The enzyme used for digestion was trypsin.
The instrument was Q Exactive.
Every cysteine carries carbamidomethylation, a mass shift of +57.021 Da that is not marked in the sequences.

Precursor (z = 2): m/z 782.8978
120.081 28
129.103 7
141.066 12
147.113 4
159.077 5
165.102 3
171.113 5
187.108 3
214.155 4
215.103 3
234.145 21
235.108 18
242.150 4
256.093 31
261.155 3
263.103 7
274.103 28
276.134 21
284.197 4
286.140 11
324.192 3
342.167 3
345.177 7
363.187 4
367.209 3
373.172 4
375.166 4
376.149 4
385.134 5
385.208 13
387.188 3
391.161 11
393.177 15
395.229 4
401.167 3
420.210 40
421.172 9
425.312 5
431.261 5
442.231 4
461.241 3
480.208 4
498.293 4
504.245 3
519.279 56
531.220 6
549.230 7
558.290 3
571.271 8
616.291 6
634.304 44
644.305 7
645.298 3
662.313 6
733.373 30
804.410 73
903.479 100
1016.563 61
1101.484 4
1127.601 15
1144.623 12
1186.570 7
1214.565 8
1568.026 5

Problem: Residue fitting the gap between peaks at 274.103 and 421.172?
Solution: The residue matching the gap of 147.069 is phenylalanine (F), residue mass 147.068.

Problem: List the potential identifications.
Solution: GTDFQIVAVDVGESK
Reliability: very strong, 99%

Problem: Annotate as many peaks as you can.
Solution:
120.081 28 Imm-F
129.103 7 y1-H2O
141.066 12 b2-H2O
147.113 4 y1
159.077 5 b2
165.102 3 unassigned
171.113 5 VA internal
187.108 3 VD-CO internal
214.155 4 QI-CO internal
215.103 3 VD internal
234.145 21 y2
235.108 18 DF-CO internal
242.150 4 QI internal
256.093 31 b3-H2O
261.155 3 unassigned
263.103 7 DF internal
274.103 28 b3
276.134 21 FQ internal
284.197 4 IVA internal
286.140 11 AVD internal
324.192 3 unassigned
342.167 3 unassigned
345.177 7 y3-H2O
363.187 4 y3
367.209 3 unassigned
373.172 4 VGES internal
375.166 4 unassigned
376.149 4 unassigned
385.134 5 unassigned
385.208 13 VAVD internal
387.188 3 unassigned
391.161 11 DFQ internal
393.177 15 a4
395.229 4 unassigned
401.167 3 DVGE internal
420.210 40 y4
421.172 9 b4
425.312 5 unassigned
431.261 5 unassigned
442.231 4 unassigned
461.241 3 unassigned
480.208 4 unassigned
498.293 4 unassigned
504.245 3 DFQI internal
519.279 56 y5
531.220 6 b5-H2O
549.230 7 b5
558.290 3 unassigned
571.271 8 unassigned
616.291 6 y6-H2O
634.304 44 y6
644.305 7 b6-H2O
645.298 3 unassigned
662.313 6 b6
733.373 30 y7
804.410 73 y8
903.479 100 y9
1016.563 61 y10
1101.484 4 unassigned
1127.601 15 y11-NH3
1144.623 12 y11
1186.570 7 unassigned
1214.565 8 unassigned
1568.026 5 unassigned